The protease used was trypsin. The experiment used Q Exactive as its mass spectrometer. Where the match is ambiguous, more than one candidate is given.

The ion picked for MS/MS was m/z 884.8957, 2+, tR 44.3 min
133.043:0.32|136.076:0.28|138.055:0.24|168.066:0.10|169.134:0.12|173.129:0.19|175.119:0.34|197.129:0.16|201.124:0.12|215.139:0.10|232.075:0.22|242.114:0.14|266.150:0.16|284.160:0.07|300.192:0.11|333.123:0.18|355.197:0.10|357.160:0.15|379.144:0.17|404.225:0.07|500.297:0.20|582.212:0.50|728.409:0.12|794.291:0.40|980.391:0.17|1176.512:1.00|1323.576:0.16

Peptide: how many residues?
The peptide is 15 residues long.

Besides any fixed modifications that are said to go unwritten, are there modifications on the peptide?
Yes. Present: carbamidomethylation on C3, carbamidomethylation on C13 and carbamidomethylation on C14.

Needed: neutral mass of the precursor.
1767.777 Da, obtained as 2 × (m/z − 1.00728).

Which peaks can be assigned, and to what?
  1176.512 y10
  582.212 y4
  794.291 y6
  175.119 y1
  133.043 Imm-C(cam)
  232.075 int. C(cam)A
  333.123 int. TC(cam)A
  980.391 y8
  379.144 int. C(cam)AF
  197.129 b2-H2O
  1323.576 y11
  266.150 int. PVS-H2O
  357.160 b3-H2O
  215.139 b2
  284.160 int. PVS

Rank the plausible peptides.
{"LTC(cam)AFPVSVPDSC(cam)C(cam)R": "firm, 99%"}